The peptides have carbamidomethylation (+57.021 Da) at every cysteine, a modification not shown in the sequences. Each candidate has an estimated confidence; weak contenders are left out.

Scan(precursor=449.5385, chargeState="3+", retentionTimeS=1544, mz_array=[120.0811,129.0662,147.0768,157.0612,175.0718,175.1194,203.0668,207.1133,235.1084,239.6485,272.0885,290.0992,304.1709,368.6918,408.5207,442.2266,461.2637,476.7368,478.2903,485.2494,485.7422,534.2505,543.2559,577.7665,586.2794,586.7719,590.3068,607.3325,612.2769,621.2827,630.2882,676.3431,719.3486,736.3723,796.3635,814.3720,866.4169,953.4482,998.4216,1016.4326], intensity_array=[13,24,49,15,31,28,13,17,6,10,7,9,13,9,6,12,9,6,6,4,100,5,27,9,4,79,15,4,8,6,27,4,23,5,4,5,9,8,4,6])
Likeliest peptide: SSSDSFEQ(deam)FRR
Confidence in the match: 99%
Alternatives: none in contention
Modifications: deamidation on Q8
Chemical formula: C56H83N17O22
Error: +2.8 ppm
Share of listed intensity explained: 89%
Backbone bonds with an ion: 9 of 10
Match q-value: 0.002
From protein: Bromodomain-containing protein 4 (BRD4, O60885)
Position in protein: 1219-1229
Species: Homo sapiens
Order taken from the database: F9-R10
What each peak is: 120.0811 -> Imm-F; 147.0768 -> a2; 157.0612 -> b2-H2O; 175.0718 -> b2; 175.1194 -> y1; 203.0668 -> internal-SD; 207.1133 -> internal-SF-CO; 235.1084 -> internal-SF; 239.6485 -> y3²⁺; 272.0885 -> internal-SSD-H2O; 290.0992 -> internal-SSD; 304.1709 -> y4²⁺; 368.6918 -> y5²⁺; 442.2266 -> y6²⁺; 461.2637 -> y3-NH3; 476.7368 -> y7-H2O²⁺; 478.2903 -> y3; 485.7422 -> y7²⁺; 534.2505 -> y8-H2O²⁺; 543.2559 -> y8²⁺; 577.7665 -> y9-H2O²⁺; 586.7719 -> y9²⁺; 590.3068 -> y4-NH3; 607.3325 -> y4; 621.2827 -> y10-H2O²⁺; 630.2882 -> y10²⁺; 719.3486 -> y5-NH3; 736.3723 -> y5; 866.4169 -> y6-NH3; 953.4482 -> y7-NH3

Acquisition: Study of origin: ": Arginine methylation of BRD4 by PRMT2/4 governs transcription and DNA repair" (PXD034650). Material from Homo sapiens was analysed. Myc-BRD4 immunoprecipitated from transfected HEK293T, SDS-PAGE band excised, in-gel trypsin digestion; nanoLC C18 (50 cm) 180 min gradient on Orbitrap Fusion Lumos, DDA with alternating HCD/ETD. Digestion protease: trypsin. Acquired on Orbitrap Fusion Lumos with HCD.